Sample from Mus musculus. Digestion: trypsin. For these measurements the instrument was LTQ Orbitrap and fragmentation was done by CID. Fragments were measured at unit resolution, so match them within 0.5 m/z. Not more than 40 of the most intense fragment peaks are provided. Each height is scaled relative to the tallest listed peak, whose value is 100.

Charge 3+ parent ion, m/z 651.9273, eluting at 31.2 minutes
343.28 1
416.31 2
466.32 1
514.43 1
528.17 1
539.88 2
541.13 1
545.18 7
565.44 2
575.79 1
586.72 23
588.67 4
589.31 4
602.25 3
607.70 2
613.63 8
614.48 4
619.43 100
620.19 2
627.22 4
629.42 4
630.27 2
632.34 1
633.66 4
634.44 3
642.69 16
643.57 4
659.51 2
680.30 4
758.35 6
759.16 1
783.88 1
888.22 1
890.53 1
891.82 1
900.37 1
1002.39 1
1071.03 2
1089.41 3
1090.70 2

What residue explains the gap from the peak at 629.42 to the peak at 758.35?
The spacing comes out at 128.93. That corresponds to glutamate (E), residue mass 129.04.

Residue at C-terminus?
That is arginine (R).

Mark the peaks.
{"588.67": "y10(2+)", "619.43": "parent-H3PO4(3+)", "629.42": "y5", "630.27": "y5 M+1", "680.30": "b7-H3PO4", "758.35": "y6", "759.16": "y6 M+1"}

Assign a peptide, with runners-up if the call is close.
#1 NGPRDAS(ph)PPGS(ph)EPEIDR, probability 99%